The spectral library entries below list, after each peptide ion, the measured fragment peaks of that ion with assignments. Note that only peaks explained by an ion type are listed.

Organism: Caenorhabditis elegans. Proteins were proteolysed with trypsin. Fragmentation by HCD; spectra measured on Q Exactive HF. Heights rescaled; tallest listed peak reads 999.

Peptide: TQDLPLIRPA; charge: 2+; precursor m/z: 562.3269
84.045 51 imm. Q-NH3
86.097 76 imm. L/I
101.071 23 imm. Q
183.149 12 internal LP-CO
187.108 48 y2
202.119 40 a2
211.144 31 internal LP
212.103 31 b2-H2O
213.087 20 b2-NH3
230.113 338 b2
244.093 48 internal QD
324.228 12 internal LPL
327.130 43 b3-H2O
328.114 83 b3-NH3
333.718 62 y6 2+
343.209 73 y3
345.140 644 b3
357.176 17 internal QDL
430.230 61 a4
440.214 12 b4-H2O
441.198 18 b4-NH3
456.293 36 y4
458.224 32 b4
480.329 53 internal PLIR
502.798 24 y9-H2O 2+
569.378 43 y5
649.405 16 y6-NH3
666.430 999 y6
779.513 195 y7
894.541 383 y8
1005.575 21 y9-NH3
ID confidence: confident